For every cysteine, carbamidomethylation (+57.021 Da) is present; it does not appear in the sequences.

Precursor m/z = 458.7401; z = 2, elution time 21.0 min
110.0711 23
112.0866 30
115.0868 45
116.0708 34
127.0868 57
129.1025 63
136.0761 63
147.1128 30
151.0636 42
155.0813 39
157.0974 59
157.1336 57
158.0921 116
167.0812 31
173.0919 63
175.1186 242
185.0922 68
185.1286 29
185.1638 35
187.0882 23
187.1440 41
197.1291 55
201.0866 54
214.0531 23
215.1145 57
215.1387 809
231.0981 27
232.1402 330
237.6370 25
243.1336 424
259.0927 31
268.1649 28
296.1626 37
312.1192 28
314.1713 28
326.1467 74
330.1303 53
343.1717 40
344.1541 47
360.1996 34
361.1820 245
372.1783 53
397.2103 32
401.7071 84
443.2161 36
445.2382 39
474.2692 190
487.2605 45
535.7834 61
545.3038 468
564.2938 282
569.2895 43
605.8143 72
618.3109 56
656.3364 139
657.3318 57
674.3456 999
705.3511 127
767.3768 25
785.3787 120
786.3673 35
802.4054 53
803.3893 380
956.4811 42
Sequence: IEEIAEGR (75%); or IEEAIEGR (20%)
The peaks leave doubt about the order of one residue pair.
Observed mass: 915.466 Da
Identified fragments under the best match:
  112.0866 imm. R-17
  157.1336 int. IA-28
  158.0921 y1-17
  173.0919 int. AE-28
  175.1186 y1
  185.1286 int. IA
  201.0866 int. AE
  215.1145 y2-17
  215.1387 a2
  231.0981 int. EE-28
  232.1402 y2
  243.1336 b2
  259.0927 int. EE
  296.1626 int. EIA-18
  314.1713 int. EIA
  343.1717 y3-18
  344.1541 y3-17
  361.1820 y3
  372.1783 b3
  443.2161 int. EEIA
  545.3038 y5
  656.3364 y6-18
  674.3456 y6
  785.3787 y7-18
  786.3673 y7-17
  803.3893 y7

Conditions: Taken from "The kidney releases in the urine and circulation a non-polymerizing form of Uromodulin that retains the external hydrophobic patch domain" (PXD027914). The sample is from Homo sapiens. Protease used: trypsin. How were the ions fragmented? By HCD.